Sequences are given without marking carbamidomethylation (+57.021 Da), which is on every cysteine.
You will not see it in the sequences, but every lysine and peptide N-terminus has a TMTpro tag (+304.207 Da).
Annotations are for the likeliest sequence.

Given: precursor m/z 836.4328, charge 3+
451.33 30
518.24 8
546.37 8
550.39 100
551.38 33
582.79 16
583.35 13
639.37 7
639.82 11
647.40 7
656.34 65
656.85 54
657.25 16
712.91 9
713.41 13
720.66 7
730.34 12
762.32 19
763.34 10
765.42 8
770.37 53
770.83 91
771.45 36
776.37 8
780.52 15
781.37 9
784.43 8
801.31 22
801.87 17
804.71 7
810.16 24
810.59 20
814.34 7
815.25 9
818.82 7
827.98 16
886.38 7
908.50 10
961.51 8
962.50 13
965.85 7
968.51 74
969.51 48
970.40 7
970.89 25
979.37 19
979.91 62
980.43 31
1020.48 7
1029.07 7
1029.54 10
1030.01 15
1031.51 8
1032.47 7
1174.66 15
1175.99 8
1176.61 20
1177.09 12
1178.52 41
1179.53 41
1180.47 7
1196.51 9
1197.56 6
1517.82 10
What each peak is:
ion	m/z
y8	968.51
b2	546.37
b4	780.52
b8++	582.79
b9++	639.82
b10++	712.91
b11++	770.83
b12++	818.82
y18-H2O++	1029.07
b12-H2O++	810.16
b7++ or a2	518.24
b4-H2O or b11-NH3++	762.32
b4 isotope	781.37
y8 isotope	969.51
Candidate: QIPHPSAELFDPPELNQDR - good, 90%
Calculated mass: 2506.2777 Da
Mass error: -0.4 ppm
Share of listed intensity explained: 26%
Cleavages seen: 7 of 18
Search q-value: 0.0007
Protein's organism: Streptomyces formicae
Order not shown by the fragments: Q1-I2, P3-H4, P5-E8, P13-R19

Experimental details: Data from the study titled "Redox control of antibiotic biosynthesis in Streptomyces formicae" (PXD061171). Sample source (organism): Streptomyces formicae. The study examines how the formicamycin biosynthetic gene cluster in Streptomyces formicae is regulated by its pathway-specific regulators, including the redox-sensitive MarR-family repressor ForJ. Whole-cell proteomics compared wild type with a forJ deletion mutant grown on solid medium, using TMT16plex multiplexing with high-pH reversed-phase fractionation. Sample conditions: material: whole-cell biomass; medium: SFM agar; time: 5 days growth. Peptides were generated by digestion with trypsin. Fragment spectra were generated by CID and measured on Orbitrap Eclipse. Fragment m/z values are accurate only to about 0.5.